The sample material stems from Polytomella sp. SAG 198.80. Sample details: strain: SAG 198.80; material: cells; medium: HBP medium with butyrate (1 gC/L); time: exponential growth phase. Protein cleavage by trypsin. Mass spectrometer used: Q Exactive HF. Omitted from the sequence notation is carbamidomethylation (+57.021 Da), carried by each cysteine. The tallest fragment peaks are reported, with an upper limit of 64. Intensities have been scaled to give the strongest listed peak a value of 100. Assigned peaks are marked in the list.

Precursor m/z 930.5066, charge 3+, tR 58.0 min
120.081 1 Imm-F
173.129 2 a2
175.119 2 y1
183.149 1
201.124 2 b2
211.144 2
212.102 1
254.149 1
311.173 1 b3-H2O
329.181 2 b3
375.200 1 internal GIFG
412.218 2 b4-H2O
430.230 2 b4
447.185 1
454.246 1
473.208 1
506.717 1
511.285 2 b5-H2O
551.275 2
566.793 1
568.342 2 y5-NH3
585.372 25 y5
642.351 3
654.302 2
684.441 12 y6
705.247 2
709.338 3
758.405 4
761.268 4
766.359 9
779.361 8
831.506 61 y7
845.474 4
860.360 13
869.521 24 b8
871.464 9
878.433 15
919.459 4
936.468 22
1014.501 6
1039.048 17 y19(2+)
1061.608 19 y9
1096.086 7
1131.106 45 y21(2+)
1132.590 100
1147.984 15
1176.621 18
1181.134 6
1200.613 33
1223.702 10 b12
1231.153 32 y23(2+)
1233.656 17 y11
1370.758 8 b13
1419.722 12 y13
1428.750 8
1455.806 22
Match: SLQTVALRPSGIFGEGDMVFVPTLVR
Chance of being right: 99%
Other possibilities: nothing close
Precursor mass error: +1.2 ppm; Matched intensity: 48%; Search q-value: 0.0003; Protein: 3-beta hydroxysteroid dehydrogenase/isomerase domain-containing protein (PPAR00522_LOCUS17047, A0A7S0VJY4); Location: 162-187; Observed mass: 2788.498 Da; Residues whose order the peaks leave open: S1-L2, A6-L7, P9-I12, G14-E15, G16-D17, M18-V19, P22-V25